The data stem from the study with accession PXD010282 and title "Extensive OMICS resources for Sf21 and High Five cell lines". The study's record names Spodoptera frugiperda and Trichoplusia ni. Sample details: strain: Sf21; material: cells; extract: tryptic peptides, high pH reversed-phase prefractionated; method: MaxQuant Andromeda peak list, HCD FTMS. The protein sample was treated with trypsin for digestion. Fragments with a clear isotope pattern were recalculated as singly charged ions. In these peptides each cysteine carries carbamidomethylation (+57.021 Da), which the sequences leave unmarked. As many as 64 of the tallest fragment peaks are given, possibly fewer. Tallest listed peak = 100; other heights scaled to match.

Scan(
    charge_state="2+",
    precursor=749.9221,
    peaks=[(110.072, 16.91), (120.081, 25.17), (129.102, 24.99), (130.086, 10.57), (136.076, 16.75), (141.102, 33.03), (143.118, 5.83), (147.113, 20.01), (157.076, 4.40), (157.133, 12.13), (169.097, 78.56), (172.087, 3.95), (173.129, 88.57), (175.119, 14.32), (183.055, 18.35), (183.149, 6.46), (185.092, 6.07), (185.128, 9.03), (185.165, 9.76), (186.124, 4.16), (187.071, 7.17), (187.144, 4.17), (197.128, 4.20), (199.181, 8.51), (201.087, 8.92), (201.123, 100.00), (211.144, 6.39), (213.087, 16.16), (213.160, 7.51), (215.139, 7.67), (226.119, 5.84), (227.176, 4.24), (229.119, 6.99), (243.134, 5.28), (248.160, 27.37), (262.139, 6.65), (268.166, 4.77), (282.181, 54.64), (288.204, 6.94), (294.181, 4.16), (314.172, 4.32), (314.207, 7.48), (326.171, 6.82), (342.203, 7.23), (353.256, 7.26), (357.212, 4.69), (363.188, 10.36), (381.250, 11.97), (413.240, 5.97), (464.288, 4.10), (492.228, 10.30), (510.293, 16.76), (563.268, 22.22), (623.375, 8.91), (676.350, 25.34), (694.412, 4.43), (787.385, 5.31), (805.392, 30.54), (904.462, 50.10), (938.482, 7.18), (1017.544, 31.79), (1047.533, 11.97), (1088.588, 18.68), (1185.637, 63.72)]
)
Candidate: SLLPAIVELAEDTK, near certain, 99%
Elemental formula: C67H115N15O23
Backbone bonds with an ion: 12 of 13
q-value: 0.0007
Precursor neutral mass: 1497.830 Da
Specificity: one end was not made by the enzyme
Order not shown by the fragments: S1-L2
Peak annotations: 201.123 b_2; 173.129 a_2; 169.097 int PA; 1185.637 y_11; 282.181 int LPA; 904.462 y_8; 141.102 int PA-CO; 1017.544 y_9; 805.392 y_7; 248.160 y_2; 676.350 y_6; 129.102 y_1-H2O; 563.268 y_5; 147.113 y_1; 1088.588 y_10; 510.293 int PAIVE; 157.133 int AI-CO; 381.250 int PAIV; 130.086 y_1-NH3; 363.188 y_3; 492.228 y_4; 185.165 int IV-CO; 185.128 int AI; 201.087 int AE; 623.375 int PAIVEL; 199.181 int LL-CO; 215.139 int EL-CO; 213.160 int IV; 314.207 b_3; 342.203 int IVE; 229.119 int VE; 183.149 int LP-CO; 211.144 int LP; 413.240 int AIVE; 787.385 y_7-H2O; 243.134 int EL; 314.172 int ELA; 227.176 int LL; 464.288 b_5-H2O